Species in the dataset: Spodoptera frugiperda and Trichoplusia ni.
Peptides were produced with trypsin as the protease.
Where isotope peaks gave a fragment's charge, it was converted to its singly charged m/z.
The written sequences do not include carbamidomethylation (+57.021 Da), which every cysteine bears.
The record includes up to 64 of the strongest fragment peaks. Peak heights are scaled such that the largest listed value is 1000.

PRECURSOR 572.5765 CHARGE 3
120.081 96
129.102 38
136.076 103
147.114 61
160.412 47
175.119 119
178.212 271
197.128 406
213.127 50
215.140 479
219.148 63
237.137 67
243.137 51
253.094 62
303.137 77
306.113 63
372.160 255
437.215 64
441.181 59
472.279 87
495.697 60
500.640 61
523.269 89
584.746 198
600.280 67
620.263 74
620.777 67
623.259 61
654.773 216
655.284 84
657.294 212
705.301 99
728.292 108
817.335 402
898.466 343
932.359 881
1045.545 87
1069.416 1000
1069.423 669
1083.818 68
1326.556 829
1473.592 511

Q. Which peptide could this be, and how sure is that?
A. EIM(+15.99)SAVHDCGYFDR
Conf.: 0.99

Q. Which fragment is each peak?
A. 1069.416 (y8), 932.359 (y7), 1326.556 (y11), 1473.592 (y12), 215.140 (a2), 817.335 (y6), 372.160 (b3-H2O), 654.773 (y11-H2O++), 657.294 (y5), 584.746 (y9++), 175.119 (y1), 728.292 (y12-H2O++), 136.076 (immonium Y), 120.081 (immonium F), 620.263 (y10++), 237.137 (internal VH), 600.280 (y4), 437.215 (y3), 306.113 (internal M(+15.99)SA), 253.094 (internal HD), 243.137 (b2)

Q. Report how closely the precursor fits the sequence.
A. The computed m/z is 572.5766; the error is therefore -0.2 ppm.

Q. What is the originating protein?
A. Caprin homolog (LOC113508429, A0A7E5X247, Trichoplusia ni), residues 208 to 221.

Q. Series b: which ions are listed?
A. b2.

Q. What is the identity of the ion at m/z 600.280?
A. Ion: y4. m/z: 600.280. Corresponds to the last 4 residues (YFDR), charge 1+.